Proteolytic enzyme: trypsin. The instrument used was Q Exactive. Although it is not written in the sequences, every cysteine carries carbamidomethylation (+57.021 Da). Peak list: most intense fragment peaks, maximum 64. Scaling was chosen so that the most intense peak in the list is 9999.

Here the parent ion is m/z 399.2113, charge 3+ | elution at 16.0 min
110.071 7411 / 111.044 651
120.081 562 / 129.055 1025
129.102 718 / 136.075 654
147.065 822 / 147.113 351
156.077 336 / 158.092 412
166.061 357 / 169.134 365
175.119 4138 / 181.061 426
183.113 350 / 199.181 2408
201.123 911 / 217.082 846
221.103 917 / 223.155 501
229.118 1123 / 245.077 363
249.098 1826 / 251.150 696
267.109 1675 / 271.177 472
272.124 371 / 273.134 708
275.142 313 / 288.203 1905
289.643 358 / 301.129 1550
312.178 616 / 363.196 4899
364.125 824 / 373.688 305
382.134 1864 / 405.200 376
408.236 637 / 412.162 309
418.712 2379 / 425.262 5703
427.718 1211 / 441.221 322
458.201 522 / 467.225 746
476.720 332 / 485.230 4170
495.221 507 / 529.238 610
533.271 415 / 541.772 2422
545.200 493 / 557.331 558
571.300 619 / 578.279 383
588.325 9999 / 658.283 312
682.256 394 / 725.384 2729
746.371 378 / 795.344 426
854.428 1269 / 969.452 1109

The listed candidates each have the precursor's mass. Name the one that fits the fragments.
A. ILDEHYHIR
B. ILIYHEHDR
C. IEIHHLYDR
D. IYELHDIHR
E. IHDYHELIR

Candidate A. A count of matched b and y ions gives 11 for A, 4 for B, 2 for C, 4 for D and 6 for E.

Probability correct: 0.99
Fragment matches: {"y4": 588.325, "imm. H": 110.071, "y3": 425.262, "y5++": 363.196, "y7++": 485.230, "y1": 175.119, "y5": 725.384, "y8++": 541.772, "a2": 199.181, "y6-H2O++": 418.712, "y2": 288.203, "int(DEH)": 382.134, "int(EH-H2O)": 249.098, "int(EH)": 267.109, "int(HY)": 301.129, "y6": 854.428, "y6++": 427.718, "int(LD)": 229.118, "y7": 969.452, "int(LD-CO)": 201.123, "int(DE-CO)": 217.082, "int(DEH-H2O)": 364.125, "int(HY-CO)": 273.134, "int(HI)": 251.150, "imm. Y": 136.075, "y3-NH3": 408.236, "y4-NH3": 571.300, "int(LDEH)": 495.221, "int(HI-CO)": 223.155, "int(DEHY)": 545.200, "y2-NH3": 271.177, "y1-NH3": 158.092, "int(DE)": 245.077, "y7-NH3++": 476.720}